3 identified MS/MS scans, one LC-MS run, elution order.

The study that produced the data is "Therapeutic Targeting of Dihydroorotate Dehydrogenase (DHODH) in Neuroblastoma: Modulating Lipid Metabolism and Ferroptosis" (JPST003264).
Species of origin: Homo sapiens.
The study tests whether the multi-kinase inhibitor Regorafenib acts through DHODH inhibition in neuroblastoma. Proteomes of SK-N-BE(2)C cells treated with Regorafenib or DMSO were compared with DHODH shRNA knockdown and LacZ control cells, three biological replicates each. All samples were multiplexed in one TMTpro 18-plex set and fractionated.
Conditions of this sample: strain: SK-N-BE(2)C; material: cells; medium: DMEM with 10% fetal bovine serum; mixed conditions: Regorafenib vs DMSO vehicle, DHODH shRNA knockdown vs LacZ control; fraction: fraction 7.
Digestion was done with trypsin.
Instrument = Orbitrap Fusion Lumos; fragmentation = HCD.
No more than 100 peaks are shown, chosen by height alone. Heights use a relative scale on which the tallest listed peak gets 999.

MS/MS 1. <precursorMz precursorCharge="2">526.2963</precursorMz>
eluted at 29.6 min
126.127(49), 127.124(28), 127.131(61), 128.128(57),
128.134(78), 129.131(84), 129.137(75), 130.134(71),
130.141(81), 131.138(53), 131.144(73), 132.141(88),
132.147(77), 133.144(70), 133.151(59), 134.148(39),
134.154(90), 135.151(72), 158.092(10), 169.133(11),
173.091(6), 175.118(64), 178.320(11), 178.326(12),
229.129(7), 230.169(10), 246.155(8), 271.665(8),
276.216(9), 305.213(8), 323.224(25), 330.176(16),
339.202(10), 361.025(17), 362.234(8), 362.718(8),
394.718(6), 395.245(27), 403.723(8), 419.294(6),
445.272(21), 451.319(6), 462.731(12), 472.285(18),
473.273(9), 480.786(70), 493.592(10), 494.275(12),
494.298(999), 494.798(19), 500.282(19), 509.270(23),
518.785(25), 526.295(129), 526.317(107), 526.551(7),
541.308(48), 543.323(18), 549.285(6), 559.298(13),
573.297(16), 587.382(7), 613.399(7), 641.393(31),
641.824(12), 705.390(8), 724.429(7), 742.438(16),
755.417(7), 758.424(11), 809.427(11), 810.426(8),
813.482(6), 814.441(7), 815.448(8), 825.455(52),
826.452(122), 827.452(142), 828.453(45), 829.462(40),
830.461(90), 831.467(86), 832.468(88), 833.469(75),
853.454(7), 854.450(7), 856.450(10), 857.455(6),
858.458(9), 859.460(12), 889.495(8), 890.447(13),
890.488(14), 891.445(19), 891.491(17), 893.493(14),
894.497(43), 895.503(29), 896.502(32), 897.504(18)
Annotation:
- y1, 175.118
- y2, 246.155
- y5, 543.323
- b1, 362.234
- b2, 509.270
- b4, 705.390
- y1-NH3, 158.092
- y2-NH3, 229.129
- y3-NH3, 330.176
- b2-CH4SO, 445.272
- b4-CH4SO, 641.393
- b5-CH4SO, 742.438
- b6-CH4SO, 813.482
- b6-H2O, 859.460
- prec-CH4SO++, 494.298
- prec++, 526.295
- intact tag, 305.213
- reporter ion, 126.127
- reporter ion, 127.124
- reporter ion, 127.131
- reporter ion, 128.128
- reporter ion, 128.134
- reporter ion, 129.131
- reporter ion, 129.137
- reporter ion, 130.134
- reporter ion, 130.141
- reporter ion, 131.138
- reporter ion, 131.144
- reporter ion, 132.141
- reporter ion, 132.147
- reporter ion, 133.144
- reporter ion, 133.151
- reporter ion, 134.148
- reporter ion, 134.154
- reporter ion, 135.151
- prec-CH4SO++ isotope, 494.798
Plausible peptides:
#1 [TMTpro]-GM[Oxidation]PVTAR 0.90
Mods: a TMTpro tag on the N-terminus and oxidation on M2 | Elemental formula: C38[13C]7H79N11[15N]2O13S | Precursor mass error: -3.4 ppm | Source protein: Peroxiredoxin-6 (PRDX6, P30041) | Neutral mass: 1050.578 Da

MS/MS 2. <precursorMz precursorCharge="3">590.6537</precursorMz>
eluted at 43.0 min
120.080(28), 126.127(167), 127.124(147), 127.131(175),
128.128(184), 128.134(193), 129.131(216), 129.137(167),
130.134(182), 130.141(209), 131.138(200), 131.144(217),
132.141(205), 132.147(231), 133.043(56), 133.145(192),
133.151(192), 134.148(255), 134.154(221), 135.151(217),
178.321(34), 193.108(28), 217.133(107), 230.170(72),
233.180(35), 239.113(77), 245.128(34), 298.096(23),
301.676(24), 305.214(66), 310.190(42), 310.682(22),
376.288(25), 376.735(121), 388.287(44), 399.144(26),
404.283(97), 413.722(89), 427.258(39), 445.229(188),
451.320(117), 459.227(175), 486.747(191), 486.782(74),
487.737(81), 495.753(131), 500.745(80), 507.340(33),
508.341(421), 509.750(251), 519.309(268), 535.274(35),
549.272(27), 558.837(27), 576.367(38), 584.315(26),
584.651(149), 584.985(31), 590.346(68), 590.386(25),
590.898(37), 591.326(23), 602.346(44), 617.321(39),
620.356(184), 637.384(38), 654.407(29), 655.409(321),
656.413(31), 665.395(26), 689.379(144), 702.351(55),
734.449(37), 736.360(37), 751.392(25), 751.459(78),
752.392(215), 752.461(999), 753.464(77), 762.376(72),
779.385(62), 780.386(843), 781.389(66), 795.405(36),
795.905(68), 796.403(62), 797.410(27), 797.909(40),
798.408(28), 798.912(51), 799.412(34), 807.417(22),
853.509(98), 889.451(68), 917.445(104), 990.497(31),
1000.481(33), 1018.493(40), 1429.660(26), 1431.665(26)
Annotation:
- y1, 451.320
- y2, 508.341
- y3, 655.409
- y4, 752.461
- y4++, 376.735
- y5, 853.509
- y5++, 427.258
- b1, 404.283
- b2, 519.309
- b3, 620.356
- b4, 780.386
- b5, 917.445
- b5++, 459.227
- b6, 1018.493
- b6++, 509.750
- y4-H2O, 734.449
- y6-H2O++, 486.782
- y8-H2O++, 617.321
- b3-H2O, 602.346
- b4-H2O, 762.376
- b6-H2O, 1000.481
- b6-H2O++, 500.745
- b7-H2O++, 549.272
- a1, 376.288
- a4, 752.392
- a5, 889.451
- a6, 990.497
- prec-H2O+++, 584.651
- int. PF-CO, 217.133
- int. HT, 239.113
- int. PF, 245.128
- int. C[Carbamidomethyl]H, 298.096
- int. TC[Carbamidomethyl]H, 399.144
- imm. F, 120.080
- imm. C(cam), 133.043
- intact tag, 305.214
- reporter ion, 126.127
- reporter ion, 127.124
- reporter ion, 127.131
- reporter ion, 128.128
- reporter ion, 128.134
- reporter ion, 129.131
- reporter ion, 129.137
- reporter ion, 130.134
- reporter ion, 130.141
- reporter ion, 131.138
- reporter ion, 131.144
- reporter ion, 132.141
- reporter ion, 132.147
- reporter ion, 133.145
- reporter ion, 133.151
- reporter ion, 134.148
- reporter ion, 134.154
- reporter ion, 135.151
- prec-H2O+++ isotope, 584.985
- y3 isotope, 656.413
- y4 isotope, 753.464
- b4 isotope, 781.389
Plausible peptides:
#1 [TMTpro]-VDTC[Carbamidomethyl]HTPFGK[TMTpro] 0.99
Mods: a TMTpro tag on the N-terminus, carbamidomethylation on C4 and a TMTpro tag on K10 | Elemental formula: C66[13C]14H126N16[15N]4O22S | Precursor mass error: -2.0 ppm | Source protein: DNA mismatch repair protein Msh6 (MSH6, P52701) | Neutral mass: 1768.939 Da

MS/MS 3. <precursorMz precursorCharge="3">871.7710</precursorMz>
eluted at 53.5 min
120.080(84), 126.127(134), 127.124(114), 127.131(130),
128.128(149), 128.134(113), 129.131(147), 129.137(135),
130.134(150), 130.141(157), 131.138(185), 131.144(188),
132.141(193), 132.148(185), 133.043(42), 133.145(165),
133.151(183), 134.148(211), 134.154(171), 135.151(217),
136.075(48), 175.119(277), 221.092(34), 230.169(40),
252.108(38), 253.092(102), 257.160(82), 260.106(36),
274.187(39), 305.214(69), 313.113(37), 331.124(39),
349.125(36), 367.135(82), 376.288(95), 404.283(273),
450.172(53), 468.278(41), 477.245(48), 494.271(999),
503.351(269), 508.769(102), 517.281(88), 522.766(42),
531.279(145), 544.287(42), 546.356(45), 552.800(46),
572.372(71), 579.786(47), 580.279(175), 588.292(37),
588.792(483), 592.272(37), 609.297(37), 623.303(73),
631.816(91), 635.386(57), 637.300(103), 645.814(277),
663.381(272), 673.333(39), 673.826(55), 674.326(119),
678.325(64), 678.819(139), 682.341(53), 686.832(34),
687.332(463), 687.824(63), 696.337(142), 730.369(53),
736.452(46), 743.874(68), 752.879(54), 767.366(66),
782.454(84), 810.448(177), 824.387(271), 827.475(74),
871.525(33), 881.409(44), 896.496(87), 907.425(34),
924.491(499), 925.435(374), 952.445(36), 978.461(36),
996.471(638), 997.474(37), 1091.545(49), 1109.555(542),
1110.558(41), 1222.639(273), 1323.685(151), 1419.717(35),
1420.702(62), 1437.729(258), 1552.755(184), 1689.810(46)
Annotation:
- y1, 175.119
- y2, 274.187
- y4, 494.271
- y5, 609.297
- y7, 767.366
- y8, 824.387
- y9, 925.435
- y10, 996.471
- y11, 1109.555
- y12, 1222.639
- y13, 1323.685
- y14, 1437.729
- y15, 1552.755
- y16, 1689.810
- b1, 404.283
- b2, 503.351
- b3, 663.381
- b4, 810.448
- b5, 924.491
- b6++, 531.279
- b7++, 588.792
- b8++, 645.814
- b9++, 696.337
- b10++, 752.879
- y2-NH3, 257.160
- y4-NH3, 477.245
- y5-NH3, 592.272
- y9-H2O, 907.425
- y10-H2O, 978.461
- y11-H2O, 1091.545
- y14-H2O, 1419.717
- y14-NH3, 1420.702
- b6-NH3++, 522.766
- b7-H2O++, 579.786
- b7-NH3++, 580.279
- b8-NH3++, 637.300
- b9-H2O++, 687.332
- b9-NH3++, 687.824
- b10-H2O++, 743.874
- a1, 376.288
- a3, 635.386
- a4, 782.454
- a5, 896.496
- int. GY, 221.092
- int. NH, 252.108
- int. HD, 253.092
- int. VC[Carbamidomethyl], 260.106
- int. DNT-H2O, 313.113
- int. DNT, 331.124
- int. NHD, 367.135
- imm. F, 120.080
- imm. C(cam), 133.043
- imm. Y, 136.075
- intact tag, 305.214
- reporter ion, 126.127
- reporter ion, 127.124
- reporter ion, 127.131
- reporter ion, 128.128
- reporter ion, 128.134
- reporter ion, 129.131
- reporter ion, 129.137
- reporter ion, 130.134
- reporter ion, 130.141
- reporter ion, 131.138
- reporter ion, 131.144
- reporter ion, 132.141
- reporter ion, 132.148
- reporter ion, 133.145
- reporter ion, 133.151
- reporter ion, 134.148
- reporter ion, 134.154
- reporter ion, 135.151
- y10 isotope, 997.474
- y11 isotope, 1110.558
Plausible peptides:
#1 [TMTpro]-VVC[Carbamidomethyl]FNHDNTLLATGGTDGYVR 0.99
Mods: a TMTpro tag on the N-terminus and carbamidomethylation on C3 | Elemental formula: C107[13C]7H178N30[15N]2O36S | Precursor mass error: -2.5 ppm | Source protein: Guanine nucleotide-exchange factor SEC12 (PREB, Q9HCU5) | Neutral mass: 2612.291 Da